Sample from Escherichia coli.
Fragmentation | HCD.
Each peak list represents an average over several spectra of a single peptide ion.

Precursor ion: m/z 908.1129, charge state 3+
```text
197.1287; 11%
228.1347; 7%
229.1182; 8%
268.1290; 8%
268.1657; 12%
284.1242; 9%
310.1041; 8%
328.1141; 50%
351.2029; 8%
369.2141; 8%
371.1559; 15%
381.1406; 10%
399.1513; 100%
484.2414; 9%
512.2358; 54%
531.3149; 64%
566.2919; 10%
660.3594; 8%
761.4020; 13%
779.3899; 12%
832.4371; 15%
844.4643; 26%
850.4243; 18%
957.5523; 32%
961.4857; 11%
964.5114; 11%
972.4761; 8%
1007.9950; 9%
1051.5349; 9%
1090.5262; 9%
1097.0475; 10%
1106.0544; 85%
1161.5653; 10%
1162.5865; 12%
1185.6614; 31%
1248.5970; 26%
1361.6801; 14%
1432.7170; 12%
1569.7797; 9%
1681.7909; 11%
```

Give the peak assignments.
y5 531.31
y6 660.36
y7 761.40
y8 832.44
y9 961.49
y10 1090.53
y11 1161.57
y12 1248.60
y14 1432.72
y15 1569.78
y18^2 972.48
y19^2 1008.00
y21^2 1106.05
y22^2 1162.59
b3 328.11
b4 399.15
b5 512.24
b8 779.39
y21-H2O^2 1097.05
b3-H2O 310.10
b4-H2O 381.14
a4 371.16
a5 484.24
p^2 1361.68
int(PV) 197.13
int(PVA) 268.17
int(DPA) 284.12
int(PVAT) 369.21

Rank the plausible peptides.
1) DDPALPVATLC(cam)HAISAEEATEPSTVK 99%

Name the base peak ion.
What appears at m/z 399.1513 is b4, namely the first 4 residues (DDPA), charge 1+.